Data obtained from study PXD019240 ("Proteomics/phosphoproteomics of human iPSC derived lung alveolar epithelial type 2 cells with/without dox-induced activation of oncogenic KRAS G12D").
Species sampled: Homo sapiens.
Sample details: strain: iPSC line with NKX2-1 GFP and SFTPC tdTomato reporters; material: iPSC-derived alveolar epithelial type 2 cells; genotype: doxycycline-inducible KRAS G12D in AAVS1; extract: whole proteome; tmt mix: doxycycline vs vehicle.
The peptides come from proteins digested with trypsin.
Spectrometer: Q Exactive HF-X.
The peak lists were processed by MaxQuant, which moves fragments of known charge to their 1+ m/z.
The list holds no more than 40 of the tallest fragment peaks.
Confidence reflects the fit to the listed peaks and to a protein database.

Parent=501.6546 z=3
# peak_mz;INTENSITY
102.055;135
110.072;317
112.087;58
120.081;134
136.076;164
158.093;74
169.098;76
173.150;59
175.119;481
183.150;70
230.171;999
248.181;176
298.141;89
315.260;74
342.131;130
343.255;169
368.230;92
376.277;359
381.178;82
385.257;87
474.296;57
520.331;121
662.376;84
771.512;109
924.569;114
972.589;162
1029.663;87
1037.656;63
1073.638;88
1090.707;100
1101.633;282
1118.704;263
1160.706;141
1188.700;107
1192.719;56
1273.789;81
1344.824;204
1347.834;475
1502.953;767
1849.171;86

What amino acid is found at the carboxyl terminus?
Arginine (R).

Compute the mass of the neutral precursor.
By the relation M = (m/z − 1.00728) × 3, M is 1501.942 Da.

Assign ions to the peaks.
112.087 (imm R-NH3), 158.093 (y1-NH3), 175.119 (y1), 230.171 (intact tag), 315.260 (a1), 343.255 (b1), 368.230 (y3-NH3), 385.257 (y3), 474.296 (b2), 662.376 (b4), 1029.663 (y7), 1090.707 (a6), 1118.704 (b6), 1160.706 (y8), 1502.953 (p)

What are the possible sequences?
(tmt)-LMSTVK(tmt)PLR 99%

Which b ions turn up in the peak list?
b1, b2, b4 and b6.